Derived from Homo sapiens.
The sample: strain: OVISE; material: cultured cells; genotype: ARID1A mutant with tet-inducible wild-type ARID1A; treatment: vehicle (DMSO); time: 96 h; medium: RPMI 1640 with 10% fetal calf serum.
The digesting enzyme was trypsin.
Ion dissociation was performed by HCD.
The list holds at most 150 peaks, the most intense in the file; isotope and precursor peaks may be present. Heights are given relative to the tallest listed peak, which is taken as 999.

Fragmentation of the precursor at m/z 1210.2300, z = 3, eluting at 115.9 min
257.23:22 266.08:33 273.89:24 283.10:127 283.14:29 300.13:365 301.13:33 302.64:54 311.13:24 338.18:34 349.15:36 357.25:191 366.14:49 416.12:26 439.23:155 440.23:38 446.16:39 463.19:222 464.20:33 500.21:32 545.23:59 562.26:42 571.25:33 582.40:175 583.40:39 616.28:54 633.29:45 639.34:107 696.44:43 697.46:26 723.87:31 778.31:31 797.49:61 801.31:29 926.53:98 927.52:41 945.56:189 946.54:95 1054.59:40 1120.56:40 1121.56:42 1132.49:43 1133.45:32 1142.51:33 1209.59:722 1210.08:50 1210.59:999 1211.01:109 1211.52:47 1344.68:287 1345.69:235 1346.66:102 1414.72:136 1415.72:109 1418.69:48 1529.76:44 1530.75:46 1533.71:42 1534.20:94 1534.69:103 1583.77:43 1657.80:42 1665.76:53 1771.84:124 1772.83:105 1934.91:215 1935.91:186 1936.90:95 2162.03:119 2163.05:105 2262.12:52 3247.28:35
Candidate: NGQYVAC[Carbamidomethyl]GSNC[Carbamidomethyl]GVVNIYNQDSC[Carbamidomethyl]LQETNPKPIK picked at isotope +1 [likely, 65%]; NGQYVAC[Carbamidomethyl]GSN[Deamidated]C[Carbamidomethyl]GVVNIYNQDSC[Carbamidomethyl]LQETNPKPIK [long shot, 15%]; NGQYVAC[Carbamidomethyl]GSNC[Carbamidomethyl]GVVN[Deamidated]IYNQDSC[Carbamidomethyl]LQETNPKPIK [long shot, 10%]
Organism: Homo sapiens
Neutral mass: 3627.668 Da (M+1 peak)
Peak identities for the first candidate: 300.13 (b3); 463.19 (b4); 1934.91 (y16); 357.25 (y3); 1935.91 (y16 isotope); 582.40 (y5); 1414.72 (y12); 283.10 (b3-NH3); 1771.84 (y15); 2162.03 (y18); 1415.72 (y12 isotope); 2163.05 (y18 isotope); 926.53 (y8); 1936.90 (y16 2nd isotope); 797.49 (y7); 545.23 (b5-NH3); 616.28 (b6-NH3); 1530.75 (y13 isotope); 633.29 (b6); 1529.76 (y13); 696.44 (y6); 1533.71 (y27++); 562.26 (b5); 1657.80 (y14); 1054.59 (y9); 446.16 (b4-NH3); 583.40 (y5 isotope); 349.15 (int GQY); 464.20 (b4 isotope)